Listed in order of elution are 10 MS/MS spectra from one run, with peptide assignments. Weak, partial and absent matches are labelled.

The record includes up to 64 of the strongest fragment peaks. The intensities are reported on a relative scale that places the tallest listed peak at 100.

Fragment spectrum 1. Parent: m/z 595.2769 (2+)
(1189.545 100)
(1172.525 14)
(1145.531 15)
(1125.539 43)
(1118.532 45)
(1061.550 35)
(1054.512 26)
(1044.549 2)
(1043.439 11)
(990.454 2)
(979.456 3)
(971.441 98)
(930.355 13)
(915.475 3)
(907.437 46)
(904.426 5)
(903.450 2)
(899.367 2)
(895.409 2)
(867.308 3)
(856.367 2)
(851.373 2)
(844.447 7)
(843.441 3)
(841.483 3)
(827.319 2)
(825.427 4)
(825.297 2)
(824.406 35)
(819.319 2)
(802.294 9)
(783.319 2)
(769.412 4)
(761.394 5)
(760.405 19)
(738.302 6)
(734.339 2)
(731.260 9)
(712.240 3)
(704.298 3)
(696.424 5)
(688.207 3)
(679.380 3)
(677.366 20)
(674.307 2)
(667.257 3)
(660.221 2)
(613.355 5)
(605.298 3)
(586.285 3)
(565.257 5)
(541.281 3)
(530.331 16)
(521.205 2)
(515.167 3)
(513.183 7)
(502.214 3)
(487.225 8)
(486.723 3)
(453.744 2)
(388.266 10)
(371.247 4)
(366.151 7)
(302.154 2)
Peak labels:
y5: 530.331
y7 +MM[Dioxidation]: 824.406
y8 +M[Oxidation]: 971.441
b3 +AFM[Oxidation]: 366.151
b5 +MM[Dioxidation]: 660.221
b6 +A: 731.260
b7 +A: 802.294
b8 +Q: 930.355
b9 +I: 1043.439
y8-CH4SO: 907.437
y9-CH4SO: 1054.512
b6-CH4SO: 667.257
b7-CH4SO: 738.302
prec: 1189.545
Best hit: AFM[Oxidation]MM[Dioxidation]AAQIK, about even / AFMM[Dioxidation]M[Oxidation]AAQIK, less likely / AFM[Oxidation]M[Dioxidation]MAAQIK, less likely
Too few site-determining ions to place the modification firmly.

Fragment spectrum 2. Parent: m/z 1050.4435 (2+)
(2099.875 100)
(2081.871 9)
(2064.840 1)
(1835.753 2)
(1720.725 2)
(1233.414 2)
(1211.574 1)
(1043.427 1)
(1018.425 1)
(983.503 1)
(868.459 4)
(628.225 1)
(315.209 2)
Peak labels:
y8: 868.459
y11 +NND: 1211.574
y15: 1720.725
y16 +D: 1835.753
b5: 628.225
prec: 2099.875
Best hit: TYDTM[Oxidation]C[Carbamidomethyl]TNNDPNN[Deamidated]NLPAK, less likely / TYDTM[Oxidation]C[Carbamidomethyl]TNNDPNNN[Deamidated]LPAK, less likely / TYDTM[Oxidation]C[Carbamidomethyl]TNNDPN[Deamidated]NNLPAK, less likely / TYDTM[Oxidation]C[Carbamidomethyl]TN[Deamidated]NDPNNNLPAK, less likely
Too few site-determining ions to place the modification firmly.

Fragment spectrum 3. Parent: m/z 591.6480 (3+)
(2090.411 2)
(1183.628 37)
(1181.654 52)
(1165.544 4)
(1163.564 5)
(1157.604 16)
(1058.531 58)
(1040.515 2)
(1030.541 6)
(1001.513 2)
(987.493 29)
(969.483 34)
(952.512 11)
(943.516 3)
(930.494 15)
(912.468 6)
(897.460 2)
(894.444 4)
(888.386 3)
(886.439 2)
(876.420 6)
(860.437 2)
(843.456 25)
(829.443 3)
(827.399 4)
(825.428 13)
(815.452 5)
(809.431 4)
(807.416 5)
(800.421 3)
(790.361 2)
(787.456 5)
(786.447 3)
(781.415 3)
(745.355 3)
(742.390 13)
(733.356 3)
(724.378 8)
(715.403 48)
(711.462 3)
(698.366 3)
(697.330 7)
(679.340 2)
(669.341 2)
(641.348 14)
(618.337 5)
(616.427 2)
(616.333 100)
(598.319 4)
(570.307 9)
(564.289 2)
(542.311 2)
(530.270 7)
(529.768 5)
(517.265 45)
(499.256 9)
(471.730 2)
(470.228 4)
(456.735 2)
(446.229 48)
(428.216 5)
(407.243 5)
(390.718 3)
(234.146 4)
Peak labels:
y2 +SK: 234.146
y4 +PD: 446.229
y5 +A: 517.265
y6 +V: 616.333
y7 +V: 715.403
y8 +A: 786.447
y9 +G: 843.456
y10 +S: 930.494
b4: 407.243
b5 +Y: 570.307
b6 +A: 641.348
b7 +T: 742.390
b10 +TSG: 987.493
b11 +A: 1058.531
b11^2: 529.768
b12 +V: 1157.604
y4-H2O: 428.216
y5-H2O: 499.256
y6-H2O: 598.319
b7-H2O: 724.378
b8-H2O: 825.428
b9-H2O: 912.468
b9-H2O^2: 456.735
b10-H2O: 969.483
b11-H2O: 1040.515
a5: 542.311
a11: 1030.541
Best hit: GVIHYATTSGAVVAPDSK, almost certain
Precursor error: +6.6 ppm
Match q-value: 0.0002
Peptide ends: one end was not made by the enzyme

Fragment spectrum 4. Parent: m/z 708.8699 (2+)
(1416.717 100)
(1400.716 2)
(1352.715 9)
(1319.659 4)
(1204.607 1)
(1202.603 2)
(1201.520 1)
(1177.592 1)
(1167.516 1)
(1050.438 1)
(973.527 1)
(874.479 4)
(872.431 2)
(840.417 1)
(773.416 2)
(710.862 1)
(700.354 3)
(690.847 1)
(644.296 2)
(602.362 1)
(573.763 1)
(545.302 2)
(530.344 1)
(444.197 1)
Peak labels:
y5: 545.302
y7 +LD: 773.416
y8 +T: 874.479
y9 +V: 973.527
y11 +GM[Oxidation]: 1177.592
y13 +AA: 1319.659
b5: 444.197
b7 +VT: 644.296
b9 +LD: 872.431
prec-NH3^2: 700.354
prec: 1416.717
Best hit: PAAGM[Oxidation]VTLDGNNLK, highly likely
Precursor error: +12.3 ppm
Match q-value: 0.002
Peptide ends: one end was not made by the enzyme

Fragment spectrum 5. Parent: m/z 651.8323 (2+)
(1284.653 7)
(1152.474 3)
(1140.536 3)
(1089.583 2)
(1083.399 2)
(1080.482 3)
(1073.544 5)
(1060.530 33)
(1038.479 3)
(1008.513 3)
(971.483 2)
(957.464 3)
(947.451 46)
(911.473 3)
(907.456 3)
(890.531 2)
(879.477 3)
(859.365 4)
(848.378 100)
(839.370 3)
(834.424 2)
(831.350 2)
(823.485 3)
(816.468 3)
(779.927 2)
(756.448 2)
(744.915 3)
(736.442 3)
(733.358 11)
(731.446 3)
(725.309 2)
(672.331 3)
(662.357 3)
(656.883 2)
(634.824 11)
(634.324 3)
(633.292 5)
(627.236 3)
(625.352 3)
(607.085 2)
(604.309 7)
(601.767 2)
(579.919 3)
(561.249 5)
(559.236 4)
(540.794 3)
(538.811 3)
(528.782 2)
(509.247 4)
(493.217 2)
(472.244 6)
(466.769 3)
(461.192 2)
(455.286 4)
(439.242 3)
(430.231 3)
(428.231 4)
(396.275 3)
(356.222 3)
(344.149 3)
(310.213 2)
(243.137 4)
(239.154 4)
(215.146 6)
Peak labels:
y5: 604.309
y6 +E: 733.358
y7 +D: 848.378
y8 +V: 947.451
y9 +L: 1060.530
b2 +EI: 243.137
b3 +L: 356.222
b4 +V: 455.286
y7-NH3: 831.350
int. VDE: 344.149
Best hit: EILVDESNVQ[Deamidated]R, about even / EILVDESN[Deamidated]VQR, about even
Too few site-determining ions to place the modification firmly.

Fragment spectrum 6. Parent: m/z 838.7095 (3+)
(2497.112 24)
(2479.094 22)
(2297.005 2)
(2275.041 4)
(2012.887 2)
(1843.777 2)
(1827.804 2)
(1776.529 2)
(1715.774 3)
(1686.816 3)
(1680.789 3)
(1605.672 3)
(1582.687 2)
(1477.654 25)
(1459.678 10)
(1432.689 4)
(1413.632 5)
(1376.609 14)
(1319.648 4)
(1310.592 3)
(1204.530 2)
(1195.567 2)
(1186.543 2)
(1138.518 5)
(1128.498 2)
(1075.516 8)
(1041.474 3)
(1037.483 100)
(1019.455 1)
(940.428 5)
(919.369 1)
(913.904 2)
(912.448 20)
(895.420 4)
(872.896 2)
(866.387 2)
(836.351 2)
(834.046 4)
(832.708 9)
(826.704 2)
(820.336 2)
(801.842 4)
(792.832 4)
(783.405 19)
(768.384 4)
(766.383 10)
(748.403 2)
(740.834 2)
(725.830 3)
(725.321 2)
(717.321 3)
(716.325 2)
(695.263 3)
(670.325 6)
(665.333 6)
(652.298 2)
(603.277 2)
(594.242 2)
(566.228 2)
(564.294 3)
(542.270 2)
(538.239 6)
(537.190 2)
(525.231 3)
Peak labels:
y5: 564.294
y6 +T: 665.333
y7 +T: 766.383
y8 +C[Propionamide]: 940.428
y9 +P: 1037.483
y10 +T: 1138.518
y11 +G: 1195.567
y12 +D: 1310.592
y14^2 +YE: 801.842
b6: 670.325
b7 +I: 783.405
b8 +E: 912.448
b9 +Y: 1075.516
b12 +EDG: 1376.609
b13 +T: 1477.654
b20: 2297.005
y14-H2O^2: 792.832
y16-NH3: 1827.804
y16-H2O^2: 913.904
y18-NH3: 2012.887
y20-NH3^2: 1128.498
b5-NH3: 525.231
b8-NH3: 895.420
b10-H2O: 1186.543
prec-H2O^3: 832.708
int. EYED: 537.190
Best hit: QLQDGQIEYEDGTPC[Propionamide]TTSQMAK, more likely than not

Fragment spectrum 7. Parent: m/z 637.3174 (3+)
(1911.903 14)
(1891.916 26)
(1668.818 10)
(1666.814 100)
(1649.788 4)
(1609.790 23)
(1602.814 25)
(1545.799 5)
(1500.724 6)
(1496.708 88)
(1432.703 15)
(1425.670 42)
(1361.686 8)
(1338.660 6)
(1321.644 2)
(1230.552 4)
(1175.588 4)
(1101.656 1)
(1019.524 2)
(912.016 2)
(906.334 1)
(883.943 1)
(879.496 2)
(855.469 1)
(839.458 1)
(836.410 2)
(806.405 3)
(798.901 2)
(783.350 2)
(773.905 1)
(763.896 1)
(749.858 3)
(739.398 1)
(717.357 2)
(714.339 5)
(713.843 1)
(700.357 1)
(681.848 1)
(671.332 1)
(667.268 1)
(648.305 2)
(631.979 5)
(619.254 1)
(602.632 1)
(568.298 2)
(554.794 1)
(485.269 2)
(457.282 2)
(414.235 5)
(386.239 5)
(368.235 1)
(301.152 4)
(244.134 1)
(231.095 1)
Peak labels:
y8: 1019.524
y12: 1425.670
y13 +A: 1496.708
y14 +I: 1609.790
y15 +G: 1666.814
b3 +SGV: 244.134
b4 +G: 301.152
b5 +I: 414.235
b6 +A: 485.269
y13-CH4SO: 1432.703
y14-CH4SO: 1545.799
y15-CH4SO: 1602.814
y15-NH3: 1649.788
a5: 386.239
a6: 457.282
Best hit: SGVGIASM[Dioxidation]GVM[Oxidation]RPELAMR, less likely / SGVGIASM[Dioxidation]GVMRPELAM[Oxidation]R, less likely
Too few site-determining ions to place the modification firmly.

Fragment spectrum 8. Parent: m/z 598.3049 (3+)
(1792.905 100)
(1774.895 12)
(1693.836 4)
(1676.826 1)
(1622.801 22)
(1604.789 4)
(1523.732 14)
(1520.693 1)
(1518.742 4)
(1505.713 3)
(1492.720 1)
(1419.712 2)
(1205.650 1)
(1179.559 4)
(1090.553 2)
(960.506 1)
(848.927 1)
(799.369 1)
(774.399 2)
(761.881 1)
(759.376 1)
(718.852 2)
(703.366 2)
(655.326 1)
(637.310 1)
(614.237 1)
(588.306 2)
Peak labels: none
Best hit: unassigned

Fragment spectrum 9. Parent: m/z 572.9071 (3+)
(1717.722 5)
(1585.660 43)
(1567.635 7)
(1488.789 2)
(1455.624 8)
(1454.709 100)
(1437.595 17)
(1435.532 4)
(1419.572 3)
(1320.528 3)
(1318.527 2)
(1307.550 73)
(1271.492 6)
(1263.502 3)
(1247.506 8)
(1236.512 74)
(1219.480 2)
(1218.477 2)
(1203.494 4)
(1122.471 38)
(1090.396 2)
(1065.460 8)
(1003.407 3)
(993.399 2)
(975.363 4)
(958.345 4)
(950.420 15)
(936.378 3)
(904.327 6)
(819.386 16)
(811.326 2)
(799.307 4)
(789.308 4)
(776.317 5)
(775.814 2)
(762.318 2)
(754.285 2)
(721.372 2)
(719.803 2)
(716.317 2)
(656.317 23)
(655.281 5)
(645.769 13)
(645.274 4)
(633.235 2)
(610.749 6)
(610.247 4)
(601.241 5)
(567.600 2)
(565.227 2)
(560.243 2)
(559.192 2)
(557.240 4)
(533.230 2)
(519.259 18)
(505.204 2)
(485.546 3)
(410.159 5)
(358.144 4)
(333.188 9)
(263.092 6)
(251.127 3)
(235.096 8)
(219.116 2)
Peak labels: none
Best hit: unidentified

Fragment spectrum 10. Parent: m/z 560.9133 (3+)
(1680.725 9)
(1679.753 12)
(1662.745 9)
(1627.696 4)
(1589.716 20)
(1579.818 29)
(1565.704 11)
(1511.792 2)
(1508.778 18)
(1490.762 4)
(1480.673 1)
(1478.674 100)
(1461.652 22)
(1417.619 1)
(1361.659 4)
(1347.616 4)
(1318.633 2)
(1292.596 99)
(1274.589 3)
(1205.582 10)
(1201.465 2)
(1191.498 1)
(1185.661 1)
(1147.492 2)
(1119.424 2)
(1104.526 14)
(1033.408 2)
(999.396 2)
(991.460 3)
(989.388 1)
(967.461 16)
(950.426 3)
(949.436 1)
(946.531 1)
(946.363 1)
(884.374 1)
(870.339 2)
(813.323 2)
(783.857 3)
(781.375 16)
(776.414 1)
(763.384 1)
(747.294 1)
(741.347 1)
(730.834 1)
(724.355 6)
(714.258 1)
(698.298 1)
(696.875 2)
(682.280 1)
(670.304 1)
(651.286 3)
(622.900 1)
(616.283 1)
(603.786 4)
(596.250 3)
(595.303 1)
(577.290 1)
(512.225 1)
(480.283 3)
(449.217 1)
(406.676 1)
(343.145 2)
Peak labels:
y4: 480.283
y5 +D: 595.303
y6 +E: 724.355
y7 +G: 781.375
y8 +W: 967.461
y9 +H: 1104.526
y10 +T: 1205.582
y11 +S: 1292.596
y12 +W: 1478.674
y13 +S: 1565.704
b10: 1201.465
y5-H2O: 577.290
y8-H2O: 949.436
y8-NH3: 950.426
y11-H2O: 1274.589
y12-NH3: 1461.652
y12-H2O^2: 730.834
prec: 1680.725
int. WSTH: 512.225
Best hit: N[Deamidated]SWSTHWGEDGYIK, more likely than not / NSWSTHWGEDGYIK isolated at M+1, less likely
A deamidated peptide is hard to tell from a heavier isotope of the unmodified one.

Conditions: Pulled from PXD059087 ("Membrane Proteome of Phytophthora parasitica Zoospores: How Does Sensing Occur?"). The sample was obtained from Phytophthora nicotianae. Sample details: material: zoospore flagella membrane fraction; time: zoospore stage; medium: V8 liquid medium, then 2% water agar for 7 days, zoospores released in water; extract: membrane-enriched (Mem-PER), SDS-PAGE gel band in-gel tryptic digest. Digest: trypsin. Tandem mass spectra were obtained on timsTOF Pro.